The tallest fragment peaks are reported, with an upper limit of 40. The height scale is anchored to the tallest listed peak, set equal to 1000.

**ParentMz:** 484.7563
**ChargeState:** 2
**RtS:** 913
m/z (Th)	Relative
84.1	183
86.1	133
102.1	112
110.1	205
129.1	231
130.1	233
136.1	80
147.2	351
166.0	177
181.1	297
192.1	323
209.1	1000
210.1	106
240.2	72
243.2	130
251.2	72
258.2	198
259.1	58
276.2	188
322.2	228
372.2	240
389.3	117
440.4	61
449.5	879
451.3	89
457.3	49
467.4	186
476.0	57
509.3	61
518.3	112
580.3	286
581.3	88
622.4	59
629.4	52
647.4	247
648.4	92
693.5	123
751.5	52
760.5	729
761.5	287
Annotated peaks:
  147.2 y1 +K
  276.2 y2 +E
  389.3 y3 +I
  518.3 y4 +E
  647.4 y5 +E
  760.5 y6 +L
  449.5 y7(2+) +H
  209.1 b2 +AH
  322.2 b3 +L
  451.3 b4 +E
  580.3 b5 +E
  693.5 b6 +I
  129.1 y1-18
  258.2 y2-18
  629.4 y5-18
  440.4 y7-18(2+)
  181.1 a2
  476.0 precursor-18(2+)
  86.1 L/I immonium
  110.1 H immonium
  581.3 b5 13C
  648.4 y5 13C
  761.5 y6 13C
Assignment: AHLEEIEK - 0.99
Share of listed intensity explained: 73% | Cleavages seen: 7 of 7 | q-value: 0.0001 | Protein: Uncharacterized protein (TGME49_244470, S8GFE9) | Residues: 1763-1770

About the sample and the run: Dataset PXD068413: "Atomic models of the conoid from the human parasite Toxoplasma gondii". Taxonomy: Toxoplasma gondii. Digestion was done with trypsin. MS instrument: Orbitrap Eclipse. Fragment tolerance: 0.5 m/z.